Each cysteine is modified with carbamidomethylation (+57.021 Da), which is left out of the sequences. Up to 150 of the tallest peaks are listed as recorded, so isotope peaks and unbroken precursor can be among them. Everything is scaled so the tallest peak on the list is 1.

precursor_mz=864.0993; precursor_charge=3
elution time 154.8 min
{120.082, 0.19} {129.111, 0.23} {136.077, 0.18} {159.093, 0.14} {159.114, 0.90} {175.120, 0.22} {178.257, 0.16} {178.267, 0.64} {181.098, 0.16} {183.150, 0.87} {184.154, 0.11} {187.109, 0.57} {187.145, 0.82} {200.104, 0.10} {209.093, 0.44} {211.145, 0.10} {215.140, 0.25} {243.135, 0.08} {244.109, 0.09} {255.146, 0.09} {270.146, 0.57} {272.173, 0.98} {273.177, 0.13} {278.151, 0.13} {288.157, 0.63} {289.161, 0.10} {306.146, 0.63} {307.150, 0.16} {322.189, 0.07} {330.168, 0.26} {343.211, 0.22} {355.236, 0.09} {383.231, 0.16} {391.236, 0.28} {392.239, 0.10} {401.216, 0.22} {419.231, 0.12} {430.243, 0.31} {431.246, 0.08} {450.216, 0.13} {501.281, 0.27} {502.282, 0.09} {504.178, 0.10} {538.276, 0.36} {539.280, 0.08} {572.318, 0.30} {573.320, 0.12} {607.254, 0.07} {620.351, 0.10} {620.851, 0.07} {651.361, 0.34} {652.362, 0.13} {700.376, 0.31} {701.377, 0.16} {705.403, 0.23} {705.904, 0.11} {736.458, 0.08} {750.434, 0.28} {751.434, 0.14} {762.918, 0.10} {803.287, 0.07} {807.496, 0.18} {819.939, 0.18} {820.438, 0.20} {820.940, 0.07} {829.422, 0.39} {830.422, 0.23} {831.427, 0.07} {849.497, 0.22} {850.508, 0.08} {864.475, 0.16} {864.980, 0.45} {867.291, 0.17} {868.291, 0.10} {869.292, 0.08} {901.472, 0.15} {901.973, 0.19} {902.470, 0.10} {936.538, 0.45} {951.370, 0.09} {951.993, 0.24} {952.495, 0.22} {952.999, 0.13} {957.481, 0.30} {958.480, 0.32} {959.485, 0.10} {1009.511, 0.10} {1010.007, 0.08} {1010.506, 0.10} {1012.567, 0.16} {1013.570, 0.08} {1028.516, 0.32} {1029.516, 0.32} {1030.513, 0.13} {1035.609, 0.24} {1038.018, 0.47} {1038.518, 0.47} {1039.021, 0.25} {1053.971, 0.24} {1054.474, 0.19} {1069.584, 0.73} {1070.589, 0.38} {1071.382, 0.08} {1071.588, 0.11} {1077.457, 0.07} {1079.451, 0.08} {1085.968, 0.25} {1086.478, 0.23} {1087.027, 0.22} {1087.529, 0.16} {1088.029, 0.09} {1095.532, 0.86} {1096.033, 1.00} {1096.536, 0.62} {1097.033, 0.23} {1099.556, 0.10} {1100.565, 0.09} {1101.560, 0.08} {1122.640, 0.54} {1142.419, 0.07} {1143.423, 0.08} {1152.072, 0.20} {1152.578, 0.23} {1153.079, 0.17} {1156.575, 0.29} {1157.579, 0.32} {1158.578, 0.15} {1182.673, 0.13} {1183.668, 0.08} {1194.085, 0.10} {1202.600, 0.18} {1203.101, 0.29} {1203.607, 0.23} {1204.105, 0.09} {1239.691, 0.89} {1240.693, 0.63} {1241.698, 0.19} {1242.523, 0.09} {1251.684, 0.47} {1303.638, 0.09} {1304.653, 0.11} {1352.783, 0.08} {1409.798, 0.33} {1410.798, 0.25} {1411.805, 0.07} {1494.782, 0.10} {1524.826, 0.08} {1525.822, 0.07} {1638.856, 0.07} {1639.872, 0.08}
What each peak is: 175.120 -> y1 | 272.173 -> y2 | 401.216 -> y3 | 538.276 -> y4 | 651.361 -> y5 | 750.434 -> y6 | 849.497 -> y7 | 1012.567 -> y8 | 1069.584 -> y9 | 1182.673 -> y10 | 1239.691 -> y11 | 620.351 -> y11^2+ | 1352.783 -> y12 | 1409.798 -> y13 | 705.403 -> y13^2+ | 1524.826 -> y14 | 762.918 -> y14^2+ | 1638.856 -> y15 | 819.939 -> y15^2+ | 901.472 -> y16^2+ | 951.993 -> y17^2+ | 1009.511 -> y18^2+ | 1038.018 -> y19^2+ | 1152.072 -> y21^2+ | 1202.600 -> y22^2+ | 187.109 -> b2 | 288.157 -> b3 | 255.146 -> y2-NH3 | 1194.085 -> y22-NH3^2+ | 270.146 -> b3-H2O | 383.231 -> b4-H2O | 1087.027 -> b21-NH3^2+ | 159.114 -> a2 | 187.145 -> TI-CO internal | 215.140 -> TI internal | 330.168 -> TID internal | 419.231 -> GYVV internal | 136.077 -> imm. Y | 273.177 -> y2 13C | 289.161 -> b3 13C | 539.280 -> y4 13C | 620.851 -> y11^2+ 13C | 652.362 -> y5 13C | 705.904 -> y13^2+ 13C | 751.434 -> y6 13C | 820.438 -> y15^2+ 13C | 820.940 -> y15^2+ 13C2 | 901.973 -> y16^2+ 13C | 902.470 -> y16^2+ 13C2 | 952.495 -> y17^2+ 13C | 952.999 -> y17^2+ 13C2 | 1010.007 -> y18^2+ 13C | 1010.506 -> y18^2+ 13C2 | 1013.570 -> y8 13C | 1038.518 -> y19^2+ 13C | 1039.021 -> y19^2+ 13C2 | 1070.589 -> y9 13C | 1071.588 -> y9 13C2 | 1087.529 -> b21-NH3^2+ 13C | 1088.029 -> b21-NH3^2+ 13C2 | 1152.578 -> y21^2+ 13C | 1153.079 -> y21^2+ 13C2 | 1183.668 -> y10 13C | 1203.101 -> y22^2+ 13C | 1203.607 -> y22^2+ 13C2 | 1204.105 -> y22^2+ 13C3 | 1240.693 -> y11 13C | 1241.698 -> y11 13C2 | 1410.798 -> y13 13C | 1411.805 -> y13 13C2 | 1525.822 -> y14 13C | 1639.872 -> y15 13C
Plausible peptides:
#1 SVTIDGDTYNDGIGLGYVVLHEPR | almost certain
Elemental formula: C114H176N30O39
Explained intensity: 50%
Backbone bonds with an ion: 21 of 23
Protein: phosphoenolpyruvate--protein phosphotransferase (ptsP, Q2K3T0)
Residues: 180-203
Species: Rhizobium etli
Neutral mass: 2589.276 Da

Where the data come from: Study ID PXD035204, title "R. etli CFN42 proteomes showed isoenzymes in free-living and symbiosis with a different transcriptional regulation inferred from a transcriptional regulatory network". organism=Rhizobium etli CFN 42. Cells lysed in urea/CHAPS, reduced, alkylated with IAA, ethanol-precipitated, lysines chemically acetylated, trypsin-digested, SDC removed; nano-LC-MS/MS on Orbitrap, MaxQuant label-free identification. Sample details: strain: CFN42; material: bacteroids from root nodules; setting: symbiosis with Phaseolus vulgaris; time: 18 days post-inoculation. Digestion of the proteins employed trypsin. Acquired on LTQ with HCD.